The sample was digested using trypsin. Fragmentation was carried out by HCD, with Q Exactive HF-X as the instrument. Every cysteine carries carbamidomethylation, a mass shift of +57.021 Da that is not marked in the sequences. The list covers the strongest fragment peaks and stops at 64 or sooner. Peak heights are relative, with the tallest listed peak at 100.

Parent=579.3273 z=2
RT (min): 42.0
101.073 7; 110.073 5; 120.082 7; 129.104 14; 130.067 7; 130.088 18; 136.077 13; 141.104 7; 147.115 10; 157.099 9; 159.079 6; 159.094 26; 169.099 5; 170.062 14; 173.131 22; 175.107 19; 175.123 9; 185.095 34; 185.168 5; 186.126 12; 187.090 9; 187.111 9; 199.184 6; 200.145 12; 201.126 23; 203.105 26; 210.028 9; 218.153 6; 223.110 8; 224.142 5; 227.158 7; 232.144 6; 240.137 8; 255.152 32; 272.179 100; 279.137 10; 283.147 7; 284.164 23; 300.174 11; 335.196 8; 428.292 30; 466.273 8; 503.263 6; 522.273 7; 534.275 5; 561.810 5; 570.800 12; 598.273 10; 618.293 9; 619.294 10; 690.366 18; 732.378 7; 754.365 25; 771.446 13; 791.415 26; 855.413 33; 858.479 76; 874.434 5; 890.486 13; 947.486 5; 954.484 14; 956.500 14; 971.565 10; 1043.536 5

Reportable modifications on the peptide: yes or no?
No modifications to list.

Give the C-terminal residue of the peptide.
The residue is lysine (K).

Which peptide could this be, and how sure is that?
WISGANTPLAK
Reliability: firm

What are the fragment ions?
272.179 a(2)+, 858.479 y(9)+, 428.292 y(4)+, 159.094 immonium W, 201.126 y(2)-NH3+, 130.088 y(1)-NH3+, 129.104 y(1)-H2O+, 771.446 y(8)+, 300.174 b(2)+, 971.565 y(10)+, 147.115 y(1)+, 218.153 y(2)+

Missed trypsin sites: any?
None.

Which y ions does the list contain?
y1, y2, y4, y8, y9 and y10.

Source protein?
Helix-turn-helix transcriptional regulator (RAK27_16630, A0AAW9JTU7, Carnobacterium maltaromaticum), residues 39 to 49.

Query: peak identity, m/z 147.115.
m/z 147.115 = y(1)+; the last residue (K), charge 1+.